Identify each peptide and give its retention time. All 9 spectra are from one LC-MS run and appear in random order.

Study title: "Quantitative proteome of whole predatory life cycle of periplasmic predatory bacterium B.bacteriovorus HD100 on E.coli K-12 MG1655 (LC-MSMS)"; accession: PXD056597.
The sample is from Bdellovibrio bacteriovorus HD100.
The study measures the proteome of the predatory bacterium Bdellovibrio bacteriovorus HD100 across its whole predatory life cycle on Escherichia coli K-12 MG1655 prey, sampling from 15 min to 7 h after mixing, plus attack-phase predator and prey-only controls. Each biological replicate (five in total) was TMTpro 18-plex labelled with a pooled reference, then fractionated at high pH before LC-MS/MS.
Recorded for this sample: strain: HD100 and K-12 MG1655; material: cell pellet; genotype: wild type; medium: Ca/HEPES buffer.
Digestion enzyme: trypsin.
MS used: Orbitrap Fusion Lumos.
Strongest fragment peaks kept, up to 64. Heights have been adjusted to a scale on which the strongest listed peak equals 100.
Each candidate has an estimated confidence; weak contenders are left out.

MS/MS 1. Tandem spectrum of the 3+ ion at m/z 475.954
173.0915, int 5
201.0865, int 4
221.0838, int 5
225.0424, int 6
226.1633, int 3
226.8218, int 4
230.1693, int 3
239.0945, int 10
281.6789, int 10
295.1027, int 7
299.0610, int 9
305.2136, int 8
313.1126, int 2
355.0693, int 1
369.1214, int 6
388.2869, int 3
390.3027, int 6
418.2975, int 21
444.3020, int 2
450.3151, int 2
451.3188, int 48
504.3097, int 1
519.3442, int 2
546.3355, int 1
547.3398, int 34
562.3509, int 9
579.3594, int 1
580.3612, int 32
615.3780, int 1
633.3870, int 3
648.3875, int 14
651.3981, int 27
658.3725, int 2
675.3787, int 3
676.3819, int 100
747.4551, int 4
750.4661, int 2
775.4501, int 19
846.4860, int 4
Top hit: [TMTpro]-IEEVAEK[TMTpro] (98%)
Assignments: [(676.3819, "b3"), (451.3188, "y1"), (547.3398, "b2"), (580.3612, "y2"), (651.3981, "y3"), (418.2975, "b1"), (775.4501, "b4"), (648.3875, "a3"), (281.6789, "y2-H2O(2+)"), (562.3509, "y2-H2O"), (305.2136, "tag ion"), (390.3027, "a1"), (173.0915, "internal AE-CO"), (846.4860, "b5"), (201.0865, "internal AE"), (747.4551, "a4"), (226.1633, "y1(2+)"), (633.3870, "y3-H2O"), (519.3442, "a2"), (658.3725, "b3-H2O"), (750.4661, "y4")]
RT (min): 55.7

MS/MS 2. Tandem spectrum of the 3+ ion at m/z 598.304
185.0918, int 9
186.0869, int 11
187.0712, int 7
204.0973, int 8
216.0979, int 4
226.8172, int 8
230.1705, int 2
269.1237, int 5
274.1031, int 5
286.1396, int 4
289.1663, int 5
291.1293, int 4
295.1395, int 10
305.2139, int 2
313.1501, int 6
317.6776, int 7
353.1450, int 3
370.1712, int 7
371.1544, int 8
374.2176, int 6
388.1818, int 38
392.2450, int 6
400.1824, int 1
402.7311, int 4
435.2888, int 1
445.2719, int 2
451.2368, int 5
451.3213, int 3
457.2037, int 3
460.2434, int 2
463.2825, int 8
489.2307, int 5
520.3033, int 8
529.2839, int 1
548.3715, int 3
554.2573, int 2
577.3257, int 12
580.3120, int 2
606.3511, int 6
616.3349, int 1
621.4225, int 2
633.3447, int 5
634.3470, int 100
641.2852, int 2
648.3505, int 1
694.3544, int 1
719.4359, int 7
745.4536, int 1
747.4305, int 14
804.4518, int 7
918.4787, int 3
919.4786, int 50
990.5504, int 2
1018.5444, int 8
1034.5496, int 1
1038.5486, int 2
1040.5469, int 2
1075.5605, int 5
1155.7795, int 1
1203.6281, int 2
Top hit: [TMTpro]-SAGGGLGDVGQTTPSQG (99%)
Assignments: [(634.3470, "b5"), (919.4786, "b8"), (388.1818, "y4"), (747.4305, "b6"), (577.3257, "b4"), (186.0869, "y2-H2O"), (295.1395, "internal PSQ-H2O"), (185.0918, "internal PS"), (520.3033, "b3"), (371.1544, "y4-NH3"), (204.0973, "y2"), (463.2825, "b2"), (1018.5444, "b9"), (187.0712, "y2-NH3"), (804.4518, "b7"), (370.1712, "y4-H2O"), (719.4359, "a6"), (606.3511, "a5"), (313.1501, "internal PSQ"), (392.2450, "b1"), (1075.5605, "b10"), (489.2307, "y5"), (274.1031, "y3-NH3"), (291.1293, "y3"), (286.1396, "internal LGD"), (216.0979, "internal SQ"), (1203.6281, "b11"), (305.2139, "tag ion"), (990.5504, "a9"), (445.2719, "b2-H2O"), (435.2888, "a2"), (400.1824, "internal DVGQ"), (616.3349, "b5-H2O")]
RT (min): 47.6

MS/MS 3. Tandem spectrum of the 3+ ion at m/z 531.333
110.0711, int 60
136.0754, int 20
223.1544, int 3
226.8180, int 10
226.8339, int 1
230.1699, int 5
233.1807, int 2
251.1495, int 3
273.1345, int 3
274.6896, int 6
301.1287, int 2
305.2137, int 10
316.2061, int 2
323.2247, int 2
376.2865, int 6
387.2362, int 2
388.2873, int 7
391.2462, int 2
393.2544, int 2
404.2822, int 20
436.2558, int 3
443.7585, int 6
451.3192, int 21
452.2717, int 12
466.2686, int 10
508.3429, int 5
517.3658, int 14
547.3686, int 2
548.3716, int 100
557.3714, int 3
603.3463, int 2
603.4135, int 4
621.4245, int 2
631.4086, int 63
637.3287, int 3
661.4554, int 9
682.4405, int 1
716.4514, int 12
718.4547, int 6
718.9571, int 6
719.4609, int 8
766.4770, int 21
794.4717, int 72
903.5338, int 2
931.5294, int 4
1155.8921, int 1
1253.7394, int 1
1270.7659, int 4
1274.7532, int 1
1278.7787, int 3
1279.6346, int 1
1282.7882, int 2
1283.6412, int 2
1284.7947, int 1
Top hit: [TMTpro]-VINYHLPK[TMTpro] (99%)
Assignments: [(548.3716, "y2"), (794.4717, "b4"), (631.4086, "b3"), (110.0711, "imm(H)"), (451.3192, "y1"), (766.4770, "a4"), (404.2822, "b1"), (136.0754, "imm(Y)"), (517.3658, "b2"), (466.2686, "b5(2+)"), (305.2137, "tag ion"), (661.4554, "y3"), (274.6896, "y2(2+)"), (376.2865, "a1"), (603.4135, "a3"), (931.5294, "b5"), (251.1495, "internal HL"), (223.1544, "internal HL-CO"), (273.1345, "internal YH-CO"), (391.2462, "y4-NH3(2+)"), (301.1287, "internal YH"), (903.5338, "a5")]
RT (min): 62.4

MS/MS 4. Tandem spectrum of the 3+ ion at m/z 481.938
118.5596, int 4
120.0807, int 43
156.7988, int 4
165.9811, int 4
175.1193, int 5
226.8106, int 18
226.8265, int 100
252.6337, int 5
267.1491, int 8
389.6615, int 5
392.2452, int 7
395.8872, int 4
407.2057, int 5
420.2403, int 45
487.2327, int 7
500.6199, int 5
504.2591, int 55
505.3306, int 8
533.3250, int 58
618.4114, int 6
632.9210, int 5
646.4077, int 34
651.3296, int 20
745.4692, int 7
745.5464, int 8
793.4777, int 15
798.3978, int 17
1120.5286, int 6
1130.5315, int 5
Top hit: [TMTpro]-DIIFFPTMR (99%)
Assignments: [(533.3250, "b2"), (504.2591, "y4"), (420.2403, "b1"), (120.0807, "imm(F)"), (646.4077, "b3"), (651.3296, "y5"), (798.3978, "y6"), (793.4777, "b4"), (505.3306, "a2"), (487.2327, "y4-NH3"), (392.2452, "a1"), (618.4114, "a3"), (407.2057, "y3"), (252.6337, "y4(2+)"), (175.1193, "y1")]
RT (min): 86.8

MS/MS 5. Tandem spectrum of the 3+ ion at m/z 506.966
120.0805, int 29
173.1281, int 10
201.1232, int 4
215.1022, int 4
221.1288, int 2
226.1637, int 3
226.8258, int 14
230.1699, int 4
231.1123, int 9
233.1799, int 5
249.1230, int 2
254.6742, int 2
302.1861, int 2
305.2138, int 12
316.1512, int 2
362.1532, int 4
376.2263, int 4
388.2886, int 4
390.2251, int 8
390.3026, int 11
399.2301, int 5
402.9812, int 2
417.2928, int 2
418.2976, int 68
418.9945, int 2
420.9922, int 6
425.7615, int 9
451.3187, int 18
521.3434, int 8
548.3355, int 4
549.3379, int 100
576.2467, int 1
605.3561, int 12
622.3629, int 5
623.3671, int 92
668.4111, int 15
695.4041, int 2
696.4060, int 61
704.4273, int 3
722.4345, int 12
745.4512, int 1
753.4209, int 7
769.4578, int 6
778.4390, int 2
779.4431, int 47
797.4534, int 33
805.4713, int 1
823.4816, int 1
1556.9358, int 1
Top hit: [TMTpro]-LMFTVDGK[TMTpro] (99%)
Assignments: [(549.3379, "b2"), (623.3671, "y3"), (418.2976, "b1"), (696.4060, "b3"), (779.4431, "b4-H2O"), (797.4534, "b4"), (120.0805, "imm(F)"), (451.3187, "y1"), (668.4111, "a3"), (305.2138, "tag ion"), (605.3561, "y3-H2O"), (722.4345, "y4"), (390.3026, "a1"), (173.1281, "internal TV-CO"), (231.1123, "internal FT-H2O"), (521.3434, "a2"), (769.4578, "a4"), (201.1232, "internal TV"), (215.1022, "internal VD"), (704.4273, "y4-H2O"), (226.1637, "y1(2+)"), (221.1288, "internal FT-CO"), (254.6742, "y2(2+)"), (249.1230, "internal FT"), (316.1512, "internal TVD"), (805.4713, "y5-H2O"), (823.4816, "y5")]
RT (min): 78.3

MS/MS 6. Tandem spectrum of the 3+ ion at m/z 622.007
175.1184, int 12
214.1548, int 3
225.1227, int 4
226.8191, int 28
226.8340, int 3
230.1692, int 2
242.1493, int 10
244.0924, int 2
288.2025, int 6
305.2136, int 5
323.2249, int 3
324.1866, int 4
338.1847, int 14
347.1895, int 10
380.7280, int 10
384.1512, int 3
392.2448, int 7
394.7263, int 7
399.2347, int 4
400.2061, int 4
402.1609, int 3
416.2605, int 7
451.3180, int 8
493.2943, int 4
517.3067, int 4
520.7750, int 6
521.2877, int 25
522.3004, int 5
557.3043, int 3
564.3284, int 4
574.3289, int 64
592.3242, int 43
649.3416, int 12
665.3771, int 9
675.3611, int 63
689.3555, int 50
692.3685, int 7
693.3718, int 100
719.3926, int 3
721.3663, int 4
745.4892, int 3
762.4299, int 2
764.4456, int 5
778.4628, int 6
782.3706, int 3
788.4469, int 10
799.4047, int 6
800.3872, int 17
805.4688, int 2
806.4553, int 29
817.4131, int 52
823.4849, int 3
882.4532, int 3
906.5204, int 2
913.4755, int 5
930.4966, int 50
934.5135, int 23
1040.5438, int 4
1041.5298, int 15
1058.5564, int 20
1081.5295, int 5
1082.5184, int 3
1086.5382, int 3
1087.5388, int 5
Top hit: [TMTpro]-SEATIQLQDGTQIR (99%)
Assignments: [(693.3718, "b4"), (574.3289, "y5"), (675.3611, "b4-H2O"), (817.4131, "y7"), (930.4966, "y8"), (689.3555, "y6"), (592.3242, "b3"), (806.4553, "b5"), (521.2877, "b2"), (934.5135, "b6"), (1058.5564, "y9"), (800.3872, "y7-NH3"), (1041.5298, "y9-NH3"), (175.1184, "y1"), (242.1493, "internal IQ"), (788.4469, "b5-H2O"), (665.3771, "a4"), (392.2448, "b1"), (416.2605, "y3"), (520.7750, "y9-H2O(2+)"), (288.2025, "y2"), (799.4047, "y7-H2O"), (778.4628, "a5"), (305.2136, "tag ion"), (913.4755, "y8-NH3"), (1040.5438, "y9-H2O"), (399.2347, "y3-NH3"), (400.2061, "y7-H2O(2+)"), (564.3284, "a3"), (517.3067, "y4"), (493.2943, "a2"), (214.1548, "internal IQ-CO"), (402.1609, "internal QDGT"), (557.3043, "y5-NH3"), (906.5204, "a6"), (244.0924, "internal QD")]
RT (min): 55.4

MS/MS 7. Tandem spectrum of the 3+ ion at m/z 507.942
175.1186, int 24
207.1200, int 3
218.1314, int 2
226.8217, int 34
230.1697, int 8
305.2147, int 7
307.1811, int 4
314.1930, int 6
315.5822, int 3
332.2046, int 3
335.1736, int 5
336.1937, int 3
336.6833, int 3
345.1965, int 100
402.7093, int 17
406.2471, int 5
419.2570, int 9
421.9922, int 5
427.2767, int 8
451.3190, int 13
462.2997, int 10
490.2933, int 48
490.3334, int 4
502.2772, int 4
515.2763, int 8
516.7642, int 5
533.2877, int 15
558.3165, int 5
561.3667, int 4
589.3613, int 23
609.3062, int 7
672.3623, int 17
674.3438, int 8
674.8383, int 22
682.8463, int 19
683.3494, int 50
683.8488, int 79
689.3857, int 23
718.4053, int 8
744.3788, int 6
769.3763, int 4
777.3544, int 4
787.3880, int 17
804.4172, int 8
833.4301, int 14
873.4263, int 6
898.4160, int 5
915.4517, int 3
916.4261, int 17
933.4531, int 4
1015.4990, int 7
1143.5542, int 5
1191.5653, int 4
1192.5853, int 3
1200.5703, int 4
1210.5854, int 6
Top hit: [TMTpro]-GGAVEDGGMLRR (99%)
Assignments: [(345.1965, "y6(2+)"), (490.2933, "b3"), (175.1186, "y1"), (589.3613, "b4"), (689.3857, "y6"), (672.3623, "y6-NH3"), (787.3880, "y7-NH3"), (916.4261, "y8-NH3"), (402.7093, "y7(2+)"), (833.4301, "b6"), (462.2997, "a3"), (419.2570, "b2"), (427.2767, "y3-NH3"), (718.4053, "b5"), (804.4172, "y7"), (305.2147, "tag ion"), (1015.4990, "y9-NH3"), (314.1930, "y2-NH3"), (558.3165, "y4-NH3"), (1143.5542, "y11-NH3"), (516.7642, "y9(2+)"), (933.4531, "y8"), (561.3667, "a4"), (915.4517, "y8-H2O"), (336.6833, "y6-NH3(2+)")]
RT (min): 40.9

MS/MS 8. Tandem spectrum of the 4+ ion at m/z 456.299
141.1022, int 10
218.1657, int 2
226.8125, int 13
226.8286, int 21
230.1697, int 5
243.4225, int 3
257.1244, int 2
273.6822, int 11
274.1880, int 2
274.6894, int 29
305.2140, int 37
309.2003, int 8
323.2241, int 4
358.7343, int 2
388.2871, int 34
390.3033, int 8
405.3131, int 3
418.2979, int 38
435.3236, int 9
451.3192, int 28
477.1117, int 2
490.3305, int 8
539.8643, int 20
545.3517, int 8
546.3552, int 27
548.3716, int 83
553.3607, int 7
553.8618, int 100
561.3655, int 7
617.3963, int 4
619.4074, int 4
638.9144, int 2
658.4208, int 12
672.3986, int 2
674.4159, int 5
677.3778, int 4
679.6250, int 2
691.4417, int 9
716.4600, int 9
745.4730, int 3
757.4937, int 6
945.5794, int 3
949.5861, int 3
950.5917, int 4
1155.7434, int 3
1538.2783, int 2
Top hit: [TMTpro]-IQAGK[TMTpro]PAPK[TMTpro] (99%)
Assignments: [(553.8618, "b5(2+)"), (548.3716, "y2"), (418.2979, "b1"), (305.2140, "tag ion"), (274.6894, "y2(2+)"), (451.3192, "y1"), (546.3552, "b2"), (658.4208, "internal AGK[TMTpro]P"), (716.4600, "y4"), (490.3305, "internal GK[TMTpro]"), (545.3517, "b5-NH3(2+)"), (390.3033, "a1"), (561.3655, "internal AGK[TMTpro]"), (674.4159, "b4"), (619.4074, "y3"), (617.3963, "b3"), (358.7343, "y4(2+)"), (638.9144, "y7(2+)"), (257.1244, "internal QAG")]
RT (min): 47.6

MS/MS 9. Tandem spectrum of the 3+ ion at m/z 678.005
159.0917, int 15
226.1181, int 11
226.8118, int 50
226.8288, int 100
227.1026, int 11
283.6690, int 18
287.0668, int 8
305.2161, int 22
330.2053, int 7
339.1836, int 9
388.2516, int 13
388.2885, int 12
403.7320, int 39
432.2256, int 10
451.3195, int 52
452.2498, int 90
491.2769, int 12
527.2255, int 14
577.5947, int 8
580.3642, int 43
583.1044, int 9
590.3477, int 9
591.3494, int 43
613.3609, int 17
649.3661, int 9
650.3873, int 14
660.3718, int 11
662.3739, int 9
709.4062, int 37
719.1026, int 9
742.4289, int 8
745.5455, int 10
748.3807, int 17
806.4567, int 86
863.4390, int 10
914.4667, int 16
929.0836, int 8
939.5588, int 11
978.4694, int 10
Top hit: [TMTpro]-M[Oxidation]PQWDM[Oxidation]TPEEK[TMTpro] (99%)
Assignments: [(452.2498, "b1"), (806.4567, "y4"), (451.3195, "y1"), (580.3642, "y2"), (403.7320, "y4(2+)"), (709.4062, "y3"), (305.2161, "tag ion"), (613.3609, "b3-CH4SO"), (914.4667, "b5-CH4SO"), (159.0917, "imm(W)"), (527.2255, "internal PQWD"), (227.1026, "internal PE"), (226.1181, "internal PQ"), (863.4390, "b4"), (978.4694, "b5"), (649.3661, "a3")]
RT (min): 54.2